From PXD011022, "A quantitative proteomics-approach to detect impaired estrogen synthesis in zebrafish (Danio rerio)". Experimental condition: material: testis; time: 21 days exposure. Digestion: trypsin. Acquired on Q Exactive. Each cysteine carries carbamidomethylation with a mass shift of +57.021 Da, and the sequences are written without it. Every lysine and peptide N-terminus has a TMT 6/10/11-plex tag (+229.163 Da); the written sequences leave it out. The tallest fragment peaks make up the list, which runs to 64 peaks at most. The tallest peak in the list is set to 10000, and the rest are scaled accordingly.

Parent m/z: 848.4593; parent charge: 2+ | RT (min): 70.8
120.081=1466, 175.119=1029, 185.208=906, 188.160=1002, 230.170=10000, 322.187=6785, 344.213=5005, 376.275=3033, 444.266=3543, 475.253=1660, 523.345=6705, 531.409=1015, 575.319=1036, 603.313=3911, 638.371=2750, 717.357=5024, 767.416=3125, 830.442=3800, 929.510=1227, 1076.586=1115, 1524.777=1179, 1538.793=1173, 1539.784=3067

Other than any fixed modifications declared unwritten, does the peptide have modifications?
None.

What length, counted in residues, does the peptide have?
Peptide length = 10 residues.

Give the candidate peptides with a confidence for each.
NMQNLVEDFK
Match probability: 0.99

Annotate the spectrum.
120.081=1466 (Imm-F), 175.119=1029 (?), 185.208=906 (?), 188.160=1002 (?), 230.170=10000 (intact tag), 322.187=6785 (?), 344.213=5005 (b1), 376.275=3033 (y1), 444.266=3543 (?), 475.253=1660 (b2), 523.345=6705 (y2), 531.409=1015 (?), 575.319=1036 (a3), 603.313=3911 (b3), 638.371=2750 (y3), 717.357=5024 (b4), 767.416=3125 (y4), 830.442=3800 (b5), 929.510=1227 (b6), 1076.586=1115 (y7-NH3), 1524.777=1179 (?), 1538.793=1173 (?), 1539.784=3067 (?)

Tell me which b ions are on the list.
b1, b2, b3, b4, b5 and b6.